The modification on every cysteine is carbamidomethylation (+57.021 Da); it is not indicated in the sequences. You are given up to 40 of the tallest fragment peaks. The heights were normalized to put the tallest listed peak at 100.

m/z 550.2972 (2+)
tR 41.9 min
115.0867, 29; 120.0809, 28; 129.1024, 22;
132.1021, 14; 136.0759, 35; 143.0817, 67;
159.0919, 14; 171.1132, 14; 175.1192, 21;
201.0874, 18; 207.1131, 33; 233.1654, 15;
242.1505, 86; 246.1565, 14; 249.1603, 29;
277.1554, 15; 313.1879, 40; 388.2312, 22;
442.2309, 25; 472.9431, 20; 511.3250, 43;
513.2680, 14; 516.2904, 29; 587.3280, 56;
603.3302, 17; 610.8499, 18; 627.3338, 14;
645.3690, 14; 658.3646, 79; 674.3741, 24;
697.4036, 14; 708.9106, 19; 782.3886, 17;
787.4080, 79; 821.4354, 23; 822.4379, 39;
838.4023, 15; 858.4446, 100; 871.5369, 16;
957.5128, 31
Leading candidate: (carb)-VVAEAAQAAAR - strong, 90%
PTMs: carbamylation on the N-terminus | Elemental formula: C45H78N16O16 | Precursor error: +1.5 ppm | Bond coverage: 9 of 10 | Measured neutral mass: 1098.580 Da | Stretches of unproven order: none
Peak labels:
y9	858.4446
b2	242.1505
y8	787.4080
y7	658.3646
b1	143.0817
y6	587.3280
b3	313.1879
y10	957.5128
y5	516.2904
a1	115.0867
b4	442.2309
y4	388.2312
y1	175.1192
internal AE	201.0874
b5	513.2680
y2	246.1565
internal VA	171.1132

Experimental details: Sample species: Arabidopsis thaliana. Recorded for this sample: material: whole seedlings; time: 11 days old. Digestion protease: trypsin. Fragmentation: HCD; instrument: Orbitrap Fusion Lumos.